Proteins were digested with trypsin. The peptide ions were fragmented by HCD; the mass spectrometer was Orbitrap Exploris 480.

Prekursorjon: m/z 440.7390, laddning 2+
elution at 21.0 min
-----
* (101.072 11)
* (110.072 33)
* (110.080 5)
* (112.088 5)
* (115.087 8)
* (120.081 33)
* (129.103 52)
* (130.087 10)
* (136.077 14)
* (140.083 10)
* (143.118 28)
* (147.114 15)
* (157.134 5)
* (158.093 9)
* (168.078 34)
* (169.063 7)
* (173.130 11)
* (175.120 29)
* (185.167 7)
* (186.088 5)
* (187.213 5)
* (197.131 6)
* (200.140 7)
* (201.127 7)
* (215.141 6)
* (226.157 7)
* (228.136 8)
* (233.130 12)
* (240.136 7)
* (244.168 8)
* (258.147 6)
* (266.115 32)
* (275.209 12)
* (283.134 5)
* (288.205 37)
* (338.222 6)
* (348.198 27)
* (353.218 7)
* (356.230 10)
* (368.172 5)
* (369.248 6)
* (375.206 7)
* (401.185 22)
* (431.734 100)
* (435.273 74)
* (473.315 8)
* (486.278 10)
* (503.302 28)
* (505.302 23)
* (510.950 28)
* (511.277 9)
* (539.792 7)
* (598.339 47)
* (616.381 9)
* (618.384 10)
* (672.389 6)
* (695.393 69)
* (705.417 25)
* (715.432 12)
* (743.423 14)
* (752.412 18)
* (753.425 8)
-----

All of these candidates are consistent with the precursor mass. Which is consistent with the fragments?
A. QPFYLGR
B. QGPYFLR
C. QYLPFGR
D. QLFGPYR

Result: B, QGPYFLR. Count the b and y ions that match: 2 for A, 8 for B, 2 for C and 2 for D.

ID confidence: 99%
Peaks accounted for:
a1	101.07
immonium R-NH3	112.09
immonium F	120.08
immonium Y	136.08
a2	158.09
b2-H2O	168.08
b2-NH3	169.06
y1	175.12
b2	186.09
b3-NH3	266.12
y2	288.21
y5²⁺	348.20
p-H2O²⁺	431.73
y3	435.27
y4	598.34
y5	695.39
y6	752.41
Another precursor seems to contribute: KNIFISLTEKK (3+, m/z 440.94): y1 147.11, y2 275.21, b3 356.23, b4 503.30, y4 505.30, b5 616.38, y5 618.38, y6 705.42